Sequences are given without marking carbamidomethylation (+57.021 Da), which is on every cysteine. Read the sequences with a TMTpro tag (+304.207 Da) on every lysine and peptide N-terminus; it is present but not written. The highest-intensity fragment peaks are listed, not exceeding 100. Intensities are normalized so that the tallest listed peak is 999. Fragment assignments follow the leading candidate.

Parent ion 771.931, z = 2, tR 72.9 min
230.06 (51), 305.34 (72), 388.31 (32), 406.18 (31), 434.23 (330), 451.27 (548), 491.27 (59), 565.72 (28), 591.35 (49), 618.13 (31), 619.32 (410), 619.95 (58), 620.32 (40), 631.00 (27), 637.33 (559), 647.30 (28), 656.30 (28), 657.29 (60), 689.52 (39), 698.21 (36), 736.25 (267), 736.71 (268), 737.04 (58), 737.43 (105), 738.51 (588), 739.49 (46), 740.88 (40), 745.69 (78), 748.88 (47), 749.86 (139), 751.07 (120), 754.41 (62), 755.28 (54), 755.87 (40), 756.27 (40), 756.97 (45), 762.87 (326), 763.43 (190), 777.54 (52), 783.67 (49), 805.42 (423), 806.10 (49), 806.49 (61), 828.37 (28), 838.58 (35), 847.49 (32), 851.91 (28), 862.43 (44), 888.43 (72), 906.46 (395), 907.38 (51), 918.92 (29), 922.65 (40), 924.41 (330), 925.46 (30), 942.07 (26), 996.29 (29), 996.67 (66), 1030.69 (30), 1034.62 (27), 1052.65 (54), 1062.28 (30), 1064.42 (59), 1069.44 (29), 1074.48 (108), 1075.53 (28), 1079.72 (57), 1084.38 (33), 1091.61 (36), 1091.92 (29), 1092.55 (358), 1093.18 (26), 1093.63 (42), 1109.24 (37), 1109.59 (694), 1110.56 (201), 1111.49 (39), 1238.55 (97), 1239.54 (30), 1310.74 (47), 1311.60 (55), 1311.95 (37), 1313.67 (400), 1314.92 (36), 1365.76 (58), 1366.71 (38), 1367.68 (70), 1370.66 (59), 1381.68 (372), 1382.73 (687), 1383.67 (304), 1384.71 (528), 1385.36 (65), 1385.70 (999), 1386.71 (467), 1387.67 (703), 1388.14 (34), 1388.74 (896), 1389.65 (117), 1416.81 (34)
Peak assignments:
  451.27 y1 +K
  637.33 y2 +W
  738.51 y3 +T
  924.41 y4 +W
  1052.65 y5 +Q
  1109.59 y6 +G
  434.23 b1 +E
  491.27 b2 +G
  619.32 b3 +Q
  805.42 b4 +W
  906.46 b5 +T
  1092.55 b6 +W
  1034.62 y5-18
  1091.61 y6-18
  888.43 b5-18
  1074.48 b6-18
  406.18 a1
  591.35 a3
  762.87 precursor-18^2
  739.49 y3+i
  907.38 b5+i
  925.46 y4+i
  1110.56 y6+i
Interpretation: EGQWTWK
Confidence in the match: very strong, 99%
Modifications: only the fixed ones | Intensity explained: 38% | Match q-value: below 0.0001 | Species: Streptomyces formicae | Order not shown by the fragments: none

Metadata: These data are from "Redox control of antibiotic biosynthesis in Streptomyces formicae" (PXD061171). Sample from Streptomyces formicae. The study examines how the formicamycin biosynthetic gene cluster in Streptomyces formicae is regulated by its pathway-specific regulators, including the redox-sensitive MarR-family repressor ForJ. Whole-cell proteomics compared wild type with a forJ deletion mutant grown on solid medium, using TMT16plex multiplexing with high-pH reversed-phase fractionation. Experimental condition: material: whole-cell biomass; medium: SFM agar; time: 5 days growth. The peptides result from digestion with trypsin. The instrument in this experiment was Orbitrap Eclipse; ions were fragmented by CID. MS2 resolution: low (0.5 m/z tolerance).